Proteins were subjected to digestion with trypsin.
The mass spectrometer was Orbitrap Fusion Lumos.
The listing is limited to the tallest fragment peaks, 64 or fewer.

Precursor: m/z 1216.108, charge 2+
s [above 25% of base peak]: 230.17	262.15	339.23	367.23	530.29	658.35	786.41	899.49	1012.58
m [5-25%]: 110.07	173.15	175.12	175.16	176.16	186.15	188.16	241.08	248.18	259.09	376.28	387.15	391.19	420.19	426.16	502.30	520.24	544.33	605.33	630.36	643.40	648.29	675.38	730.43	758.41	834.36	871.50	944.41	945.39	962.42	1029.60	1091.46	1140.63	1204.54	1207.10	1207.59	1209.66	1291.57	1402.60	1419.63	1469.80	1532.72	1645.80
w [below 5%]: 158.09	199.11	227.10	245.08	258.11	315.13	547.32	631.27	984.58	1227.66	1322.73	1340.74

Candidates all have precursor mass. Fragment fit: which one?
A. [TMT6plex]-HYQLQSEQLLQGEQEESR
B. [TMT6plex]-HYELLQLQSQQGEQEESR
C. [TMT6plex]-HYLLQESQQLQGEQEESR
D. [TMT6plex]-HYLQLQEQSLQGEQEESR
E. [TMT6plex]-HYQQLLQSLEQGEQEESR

Answer: E

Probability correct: 99%
Interpreted peaks: 110.07 = imm. H, 158.09 = y1-NH3, 175.12 = y1, 230.17 = intact tag, 241.08 = int. EE-H2O, 258.11 = int. EQ, 259.09 = int. EE, 262.15 = y2, 315.13 = int. EQG, 339.23 = a1, 367.23 = b1, 387.15 = int. EQE, 391.19 = y3, 420.19 = int. YQQ, 502.30 = a2, 520.24 = y4, 530.29 = b2, 630.36 = a3, 631.27 = y5-NH3, 648.29 = y5, 658.35 = b3, 758.41 = a4, 786.41 = b4, 834.36 = y7, 871.50 = a5, 899.49 = b5, 944.41 = y8-H2O, 945.39 = y8-NH3, 962.42 = y8, 984.58 = a6, 1012.58 = b6, 1091.46 = y9, 1140.63 = b7, 1204.54 = y10, 1207.10 = parent-H2O++, 1207.59 = parent-NH3++, 1209.66 = b8-H2O, 1227.66 = b8, 1291.57 = y11, 1322.73 = b9-H2O, 1340.74 = b9, 1402.60 = y12-NH3, 1419.63 = y12, 1469.80 = b10, 1532.72 = y13, 1645.80 = y14